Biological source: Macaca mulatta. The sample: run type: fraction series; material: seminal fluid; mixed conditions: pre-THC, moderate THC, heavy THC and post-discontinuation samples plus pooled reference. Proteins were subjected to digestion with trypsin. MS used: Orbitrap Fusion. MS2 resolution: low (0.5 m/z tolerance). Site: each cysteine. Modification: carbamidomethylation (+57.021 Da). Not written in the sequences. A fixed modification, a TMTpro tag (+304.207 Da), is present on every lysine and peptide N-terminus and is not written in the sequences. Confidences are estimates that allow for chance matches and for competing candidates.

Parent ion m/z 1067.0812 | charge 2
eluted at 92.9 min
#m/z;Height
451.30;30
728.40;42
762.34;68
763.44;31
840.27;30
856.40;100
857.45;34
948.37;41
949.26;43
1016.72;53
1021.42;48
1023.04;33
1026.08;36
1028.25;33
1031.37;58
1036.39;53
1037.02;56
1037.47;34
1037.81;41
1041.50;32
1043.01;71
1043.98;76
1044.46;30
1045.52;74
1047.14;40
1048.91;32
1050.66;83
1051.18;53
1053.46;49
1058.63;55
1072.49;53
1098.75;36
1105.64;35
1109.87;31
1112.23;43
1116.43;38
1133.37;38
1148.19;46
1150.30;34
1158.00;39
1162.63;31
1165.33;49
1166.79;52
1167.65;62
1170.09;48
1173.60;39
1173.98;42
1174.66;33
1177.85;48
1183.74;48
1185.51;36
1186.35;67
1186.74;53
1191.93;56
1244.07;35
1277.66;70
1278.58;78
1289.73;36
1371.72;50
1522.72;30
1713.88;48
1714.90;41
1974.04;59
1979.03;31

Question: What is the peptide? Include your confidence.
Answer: DTLQWITDQYNK
Chance of being right: 99%

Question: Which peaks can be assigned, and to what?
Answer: y1 = 451.30, y3 = 728.40, y4 = 856.40, y6 = 1072.49, y7 = 1185.51, y8 = 1371.72, y11 = 1713.88, b4 = 762.34, b5 = 948.37, b7 = 1162.63, b8 = 1277.66, b6-NH3 = 1044.46, b4 13C = 763.44, y4 13C = 857.45, y11 13C = 1714.90

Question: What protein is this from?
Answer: Cystatin-11 (EGK_02728, A0A8J8XBF5), residues 46 to 57; the same sequence is also encoded elsewhere (other genes: 1).

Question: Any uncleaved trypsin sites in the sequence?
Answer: No site was missed.

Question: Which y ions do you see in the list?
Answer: y1, y3, y4, y6, y7, y8 and y11.